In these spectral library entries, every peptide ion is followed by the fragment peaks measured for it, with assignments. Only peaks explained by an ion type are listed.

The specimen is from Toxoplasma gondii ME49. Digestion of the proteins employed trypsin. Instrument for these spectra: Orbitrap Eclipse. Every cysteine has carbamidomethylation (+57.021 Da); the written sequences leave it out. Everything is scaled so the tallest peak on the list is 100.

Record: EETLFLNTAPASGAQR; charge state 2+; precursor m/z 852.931
- [120.080,6] = imm(F)
- [175.119,8] = y1
- [187.144,8] = int(TL-CO)
- [215.138,9] = int(TL)
- [241.081,6] = b2-H2O
- [259.092,8] = b2
- [261.159,6] = int(LF)
- [342.129,27] = b3-H2O
- [360.140,19] = b3
- [455.215,18] = b4-H2O
- [473.226,9] = b4
- [518.266,7] = y5
- [602.285,12] = b5-H2O
- [620.291,6] = b5
- [669.333,7] = y7-NH3
- [686.358,89] = y7
- [715.361,7] = b6-H2O
- [757.396,44] = y8
- [858.443,40] = y9
- [955.458,17] = y10-NH3
- [972.486,100] = y10
- [1067.556,7] = y11-H2O
- [1068.543,14] = y11-NH3
- [1085.570,82] = y11
- [1215.607,13] = y12-NH3
- [1232.639,65] = y12
- [1345.726,10] = y13
ID confidence: almost certain

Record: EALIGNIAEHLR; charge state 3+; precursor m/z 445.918
- [102.055,8] = a1
- [173.092,17] = a2
- [175.119,18] = y1
- [183.077,8] = b2-H2O
- [201.087,11] = b2
- [285.157,18] = int(IGN)
- [425.265,20] = y3
- [455.251,23] = y8²⁺
- [511.794,10] = y9²⁺
- [554.309,35] = y4
- [625.344,100] = y5
- [738.431,23] = y6
- [909.497,39] = y8
ID confidence: almost certain

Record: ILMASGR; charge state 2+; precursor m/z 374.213
- [86.096,100] = imm(L/I)
- [158.092,9] = y1-NH3
- [175.119,31] = y1
- [199.181,17] = a2
- [227.176,4] = b2
- [390.210,8] = y4
- [521.251,29] = y5
- [634.334,19] = y6
ID confidence: highly likely

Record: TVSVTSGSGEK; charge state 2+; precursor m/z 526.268
- [84.080,6] = imm(K-NH3)
- [129.102,10] = y1-H2O
- [173.128,77] = a2
- [201.123,25] = b2
- [270.144,5] = b3-H2O
- [477.236,6] = y5
- [564.263,10] = y6
- [665.311,27] = y7
- [764.377,12] = y8
- [851.411,100] = y9
ID confidence: almost certain

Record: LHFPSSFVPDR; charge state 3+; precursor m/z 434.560
- [110.071,10] = imm(H)
- [120.081,65] = imm(F)
- [158.092,4] = y1-NH3
- [175.119,50] = y1
- [185.093,3] = int(PS)
- [194.103,13] = y3²⁺
- [213.087,4] = int(PD)
- [223.156,3] = a2
- [251.151,29] = b2
- [257.139,3] = int(HF-CO)
- [273.120,4] = y2-NH3
- [285.135,6] = int(HF)
- [290.146,10] = y2
- [370.174,9] = y3-NH3
- [380.206,3] = b3-H2O
- [387.199,100] = y3
- [398.219,48] = b3
- [486.267,15] = y4
- [651.329,10] = b6-H2O
- [669.333,8] = b6
- [788.408,5] = a7
- [798.398,6] = b7-H2O
- [816.403,8] = b7
ID confidence: almost certain

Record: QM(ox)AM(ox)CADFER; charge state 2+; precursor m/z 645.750
- [101.071,8] = a1
- [175.119,38] = y1
- [259.075,27] = b2-NH3
- [276.102,13] = b2
- [330.112,42] = b3-NH3
- [451.231,46] = y3
- [477.149,11] = b4-NH3
- [566.257,36] = y4
- [636.748,37] = p-H2O²⁺
- [637.297,50] = y5
- [797.327,100] = y6
- [880.363,28] = y7-CH4SO
- [944.356,26] = y7
- [951.402,73] = y8-CH4SO
- [1015.401,51] = y8
ID confidence: almost certain